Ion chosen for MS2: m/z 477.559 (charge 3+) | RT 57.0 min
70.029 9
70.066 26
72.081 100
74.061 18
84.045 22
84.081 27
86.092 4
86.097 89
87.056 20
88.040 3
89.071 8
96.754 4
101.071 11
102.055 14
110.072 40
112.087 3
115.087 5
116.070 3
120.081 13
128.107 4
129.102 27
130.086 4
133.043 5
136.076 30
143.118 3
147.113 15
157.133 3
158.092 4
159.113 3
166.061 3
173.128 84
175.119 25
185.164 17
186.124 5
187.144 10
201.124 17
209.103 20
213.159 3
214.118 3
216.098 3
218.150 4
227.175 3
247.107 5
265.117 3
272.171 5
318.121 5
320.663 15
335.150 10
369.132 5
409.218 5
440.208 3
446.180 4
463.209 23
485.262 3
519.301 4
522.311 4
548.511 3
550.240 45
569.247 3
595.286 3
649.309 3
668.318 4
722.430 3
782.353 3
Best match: SLAHC[+57.0215]VNVSQC[+57.0215]R
Chance of being right: 99%
Calculated mass: 1429.6555 Da
Order not shown by the fragments: S1-L2, A3-H4
Fragment assignments:
72.081,V immonium
86.097,L/I immonium
173.128,a2
550.240,y4
110.072,H immonium
175.119,y1
463.209,y3
84.045,Q-NH3 immonium
209.103,internal AH
87.056,N immonium
201.124,b2
101.071,Q immonium
335.150,y2
186.124,internal VN-CO
318.121,y2-NH3
409.218,b4
133.043,C(cam) immonium
369.132,internal AHC[+57.0215]
158.092,y1-NH3
668.318,b6
446.180,y3-NH3
649.309,y5
216.098,internal SQ
569.247,b5
112.087,R-NH3 immonium
214.118,internal VN
782.353,b7

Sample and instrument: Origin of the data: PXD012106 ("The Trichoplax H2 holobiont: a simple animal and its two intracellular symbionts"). Derived from Trichoplax sp. H2. Sample details: material: whole animals. Peptides were produced with trypsin as the protease. Mass spectrometer Q Exactive, fragmentation HCD.